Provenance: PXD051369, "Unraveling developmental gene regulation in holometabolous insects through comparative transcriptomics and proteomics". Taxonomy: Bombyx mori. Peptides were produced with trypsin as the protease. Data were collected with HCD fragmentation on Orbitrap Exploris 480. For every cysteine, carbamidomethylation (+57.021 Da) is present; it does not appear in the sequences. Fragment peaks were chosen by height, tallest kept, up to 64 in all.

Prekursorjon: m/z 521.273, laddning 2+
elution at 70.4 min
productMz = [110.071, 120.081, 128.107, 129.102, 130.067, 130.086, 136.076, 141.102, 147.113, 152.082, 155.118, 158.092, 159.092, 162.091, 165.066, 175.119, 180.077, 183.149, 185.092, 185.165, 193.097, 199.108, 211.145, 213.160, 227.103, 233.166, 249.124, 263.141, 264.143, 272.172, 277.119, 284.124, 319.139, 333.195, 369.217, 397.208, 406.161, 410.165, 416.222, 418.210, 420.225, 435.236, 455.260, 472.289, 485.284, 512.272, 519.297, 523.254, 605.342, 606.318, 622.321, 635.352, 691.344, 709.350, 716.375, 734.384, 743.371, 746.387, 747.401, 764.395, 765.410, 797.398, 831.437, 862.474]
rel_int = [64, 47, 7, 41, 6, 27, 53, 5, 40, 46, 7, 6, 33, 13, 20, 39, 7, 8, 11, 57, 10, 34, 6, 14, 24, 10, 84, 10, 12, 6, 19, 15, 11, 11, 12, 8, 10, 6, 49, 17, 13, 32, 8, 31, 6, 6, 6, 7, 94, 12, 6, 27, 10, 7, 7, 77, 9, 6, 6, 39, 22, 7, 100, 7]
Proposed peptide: (+42.01)-HTELVSWK
Reliability: likely
Competing matches: none close
Peak identities: imm. H at 110.071; y1-H2O+ at 129.102; y1-NH3+ at 130.086; y1+ at 147.113; a1+ at 152.082; imm. W at 159.092; b1+ at 180.077; y2+ at 333.195; b3+ at 410.165; y3+ at 420.225; parent-H2O++ at 512.272; y4+ at 519.297; b4+ at 523.254; b5+ at 622.321; b6-H2O+ at 691.344; b6+ at 709.350; y7+ at 862.474